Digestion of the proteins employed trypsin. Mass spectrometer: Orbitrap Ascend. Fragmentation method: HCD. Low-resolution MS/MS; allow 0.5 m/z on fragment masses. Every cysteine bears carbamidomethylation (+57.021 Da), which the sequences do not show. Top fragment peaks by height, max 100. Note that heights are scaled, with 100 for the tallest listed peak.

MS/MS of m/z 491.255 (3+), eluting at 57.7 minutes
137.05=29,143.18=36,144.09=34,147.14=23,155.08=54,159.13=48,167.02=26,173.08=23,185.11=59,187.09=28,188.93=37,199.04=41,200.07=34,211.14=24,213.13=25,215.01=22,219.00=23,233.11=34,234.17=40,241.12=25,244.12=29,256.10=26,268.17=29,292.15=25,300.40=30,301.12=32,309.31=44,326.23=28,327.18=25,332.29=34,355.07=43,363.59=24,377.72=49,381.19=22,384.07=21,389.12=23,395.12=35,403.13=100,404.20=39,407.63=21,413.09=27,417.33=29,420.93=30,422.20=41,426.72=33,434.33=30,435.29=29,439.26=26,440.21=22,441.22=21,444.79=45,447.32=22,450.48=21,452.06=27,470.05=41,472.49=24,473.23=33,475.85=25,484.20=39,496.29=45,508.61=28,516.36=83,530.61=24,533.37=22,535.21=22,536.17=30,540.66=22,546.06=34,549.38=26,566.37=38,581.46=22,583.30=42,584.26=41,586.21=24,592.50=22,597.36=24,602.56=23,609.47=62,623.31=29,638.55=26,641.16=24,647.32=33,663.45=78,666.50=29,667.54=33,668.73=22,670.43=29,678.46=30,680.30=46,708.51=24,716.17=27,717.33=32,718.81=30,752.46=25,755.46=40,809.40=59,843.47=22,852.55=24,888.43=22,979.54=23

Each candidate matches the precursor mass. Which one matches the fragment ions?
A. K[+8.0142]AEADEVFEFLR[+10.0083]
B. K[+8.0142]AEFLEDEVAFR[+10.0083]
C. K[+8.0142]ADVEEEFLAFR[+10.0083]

(C)
Ion types: b and y; matched: 4 for A, 10 for B and 12 for C.

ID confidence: confident, 99%
Matched peaks: 185.11 is y1 | 332.29 is y2 or y5++ | 403.13 is y3 | 404.20 is y3 M+1 | 422.20 is b4 | 516.36 is y4 | 535.21 is b9++ | 663.45 is y5 | 680.30 is b6 | 809.40 is b7